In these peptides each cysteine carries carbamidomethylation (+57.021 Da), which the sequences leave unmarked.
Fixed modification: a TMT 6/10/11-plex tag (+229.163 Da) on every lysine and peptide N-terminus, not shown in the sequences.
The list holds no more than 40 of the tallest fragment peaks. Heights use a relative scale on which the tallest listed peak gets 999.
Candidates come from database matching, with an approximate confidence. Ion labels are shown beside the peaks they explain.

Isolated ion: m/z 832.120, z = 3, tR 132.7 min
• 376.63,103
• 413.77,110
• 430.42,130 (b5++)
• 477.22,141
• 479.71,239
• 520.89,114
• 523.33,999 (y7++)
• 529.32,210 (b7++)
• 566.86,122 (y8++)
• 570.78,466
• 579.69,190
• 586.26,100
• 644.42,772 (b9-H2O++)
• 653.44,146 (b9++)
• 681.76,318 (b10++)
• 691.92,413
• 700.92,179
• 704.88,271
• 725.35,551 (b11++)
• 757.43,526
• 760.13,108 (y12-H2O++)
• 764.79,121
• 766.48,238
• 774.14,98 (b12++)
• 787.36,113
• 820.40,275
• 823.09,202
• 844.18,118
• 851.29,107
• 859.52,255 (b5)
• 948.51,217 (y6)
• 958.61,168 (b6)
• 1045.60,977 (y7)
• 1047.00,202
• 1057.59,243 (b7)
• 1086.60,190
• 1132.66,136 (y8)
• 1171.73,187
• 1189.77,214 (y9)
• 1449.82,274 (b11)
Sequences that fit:
- QCELVVVTFGSPPAFEQK	0.99
Molecular formula: C108[13C]8H182N24[15N]2O32S; Theoretical neutral mass: 2493.3343 Da; Matched intensity: 56%; Backbone bonds with an ion: 7 of 17

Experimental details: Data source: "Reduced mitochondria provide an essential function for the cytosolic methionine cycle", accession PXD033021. This one is from Paratrimastix pyriformis. Experimental condition: material: cells; tmt channels: differential centrifugation subcellular fractions (LOPIT). Cleavage enzyme: trypsin. Mass spectrometer Orbitrap Fusion, fragmentation CID. Fragment m/z values are accurate only to about 0.5.